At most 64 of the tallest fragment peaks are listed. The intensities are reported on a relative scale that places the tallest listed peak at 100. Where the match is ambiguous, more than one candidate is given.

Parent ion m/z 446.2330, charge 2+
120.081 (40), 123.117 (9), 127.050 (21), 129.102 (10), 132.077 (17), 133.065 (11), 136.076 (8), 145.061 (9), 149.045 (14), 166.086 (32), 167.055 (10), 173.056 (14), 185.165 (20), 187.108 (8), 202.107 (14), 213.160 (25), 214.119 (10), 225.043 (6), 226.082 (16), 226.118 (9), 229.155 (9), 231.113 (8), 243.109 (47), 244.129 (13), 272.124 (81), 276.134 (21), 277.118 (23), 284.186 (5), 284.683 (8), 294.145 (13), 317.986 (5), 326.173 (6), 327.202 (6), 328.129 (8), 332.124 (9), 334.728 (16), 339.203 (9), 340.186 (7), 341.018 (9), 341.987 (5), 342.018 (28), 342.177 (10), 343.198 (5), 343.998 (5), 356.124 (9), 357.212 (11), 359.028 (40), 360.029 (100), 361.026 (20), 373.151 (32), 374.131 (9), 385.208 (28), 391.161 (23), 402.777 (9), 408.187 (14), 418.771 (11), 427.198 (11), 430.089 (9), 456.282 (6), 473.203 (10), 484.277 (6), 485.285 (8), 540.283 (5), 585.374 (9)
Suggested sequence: GDVLVNQF 0.99
Modified residues: none
Backbone bonds with an ion: 6 of 7
Observed mass: 890.451 Da
Explained peaks: imm F (120.081) | a2 (145.061) | y1 (166.086) | b2 (173.056) | a3 (244.129) | b3 (272.124) | y2-18 (276.134) | y2-17 (277.118) | y2 (294.145) | internal-LVN (327.202) | internal-VNQ (342.177) | a4 (357.212) | b4 (385.208) | y3-17 (391.161) | y3 (408.187) | a5 (456.282) | b5 (484.277)

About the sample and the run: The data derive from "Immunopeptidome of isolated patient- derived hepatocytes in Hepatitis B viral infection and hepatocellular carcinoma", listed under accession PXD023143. This sample is of Homo sapiens origin. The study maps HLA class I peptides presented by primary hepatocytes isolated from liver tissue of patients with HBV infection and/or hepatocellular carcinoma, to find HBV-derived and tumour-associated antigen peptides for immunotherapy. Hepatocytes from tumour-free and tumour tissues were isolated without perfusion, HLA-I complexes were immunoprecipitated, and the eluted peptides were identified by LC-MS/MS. Sample details: extract: HLA-I bound peptides (immunoprecipitation). Proteolytic digestion was not part of the sample preparation. The spectra come from Orbitrap Fusion Lumos, and fragmentation was by HCD.